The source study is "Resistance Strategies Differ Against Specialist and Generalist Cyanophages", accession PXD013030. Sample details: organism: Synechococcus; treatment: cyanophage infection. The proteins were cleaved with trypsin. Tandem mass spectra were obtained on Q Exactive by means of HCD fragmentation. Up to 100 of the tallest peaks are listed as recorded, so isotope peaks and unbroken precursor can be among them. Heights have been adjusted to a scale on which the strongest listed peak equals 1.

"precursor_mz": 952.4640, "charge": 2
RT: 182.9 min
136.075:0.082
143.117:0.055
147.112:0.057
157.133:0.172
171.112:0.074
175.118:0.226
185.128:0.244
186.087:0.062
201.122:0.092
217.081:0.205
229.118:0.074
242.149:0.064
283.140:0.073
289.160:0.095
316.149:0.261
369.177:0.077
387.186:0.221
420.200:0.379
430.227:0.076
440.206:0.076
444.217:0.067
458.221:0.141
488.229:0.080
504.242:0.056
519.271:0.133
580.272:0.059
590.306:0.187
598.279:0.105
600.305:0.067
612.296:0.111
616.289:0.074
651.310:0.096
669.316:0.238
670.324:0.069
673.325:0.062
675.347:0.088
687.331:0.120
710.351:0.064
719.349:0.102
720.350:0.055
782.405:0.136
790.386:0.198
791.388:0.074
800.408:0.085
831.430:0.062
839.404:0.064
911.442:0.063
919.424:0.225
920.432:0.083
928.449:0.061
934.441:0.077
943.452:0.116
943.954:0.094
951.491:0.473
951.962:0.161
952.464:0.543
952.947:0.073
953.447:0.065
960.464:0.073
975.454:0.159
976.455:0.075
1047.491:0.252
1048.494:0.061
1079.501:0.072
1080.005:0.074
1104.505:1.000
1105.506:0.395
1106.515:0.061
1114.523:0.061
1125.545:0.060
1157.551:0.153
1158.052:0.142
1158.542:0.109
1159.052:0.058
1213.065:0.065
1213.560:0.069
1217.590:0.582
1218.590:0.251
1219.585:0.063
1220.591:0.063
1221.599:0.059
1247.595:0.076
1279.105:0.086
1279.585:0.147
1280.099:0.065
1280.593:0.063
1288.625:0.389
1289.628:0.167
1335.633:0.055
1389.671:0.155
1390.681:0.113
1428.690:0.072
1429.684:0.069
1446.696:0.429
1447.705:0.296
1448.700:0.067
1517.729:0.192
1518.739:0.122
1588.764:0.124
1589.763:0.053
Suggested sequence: SEVAAGTALGQEAEAVMNR
Probability correct: 99%
Alternative assignments: n/a
Modified residues: none; Mass error: +1.5 ppm; Share of listed intensity explained: 73%; Cleavages seen: 17 of 18; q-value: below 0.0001; Observed mass: 1902.913 Da; Residues whose order the peaks leave open: S1-E2
Peak identities:
175.118 → y1
289.160 → y2
420.200 → y3
519.271 → y4
590.306 → y5
719.349 → y6
790.386 → y7
919.424 → y8
1047.491 → y9
1104.505 → y10
1217.590 → y11
1288.625 → y12
1389.671 → y13
1446.696 → y14
1517.729 → y15
1588.764 → y16
217.081 → b2
316.149 → b3
387.186 → b4
458.221 → b5
616.289 → b7
687.331 → b8
800.408 → b9
1114.523 → b12
1428.690 → y14-H2O
369.177 → b4-H2O
440.206 → b5-H2O
598.279 → b7-H2O
669.316 → b8-H2O
782.405 → b9-H2O
430.227 → a5
943.452 → prec-H2O 2+
952.464 → prec 2+
143.117 → int VA-CO
157.133 → int AL-CO
171.112 → int VA
185.128 → int AL
186.087 → int GQ
201.122 → int EV-CO
229.118 → int EV
242.149 → int VAA
670.324 → b8-H2O 13C
720.350 → y6 13C
791.388 → y7 13C
920.432 → y8 13C
943.954 → prec-H2O 2+ 13C
1048.494 → y9 13C
1105.506 → y10 13C
1106.515 → y10 13C2
1218.590 → y11 13C
1219.585 → y11 13C2
1220.591 → y11 13C3
1289.628 → y12 13C
1390.681 → y13 13C
1429.684 → y14-H2O 13C
1447.705 → y14 13C
1448.700 → y14 13C2
1518.739 → y15 13C
1589.763 → y16 13C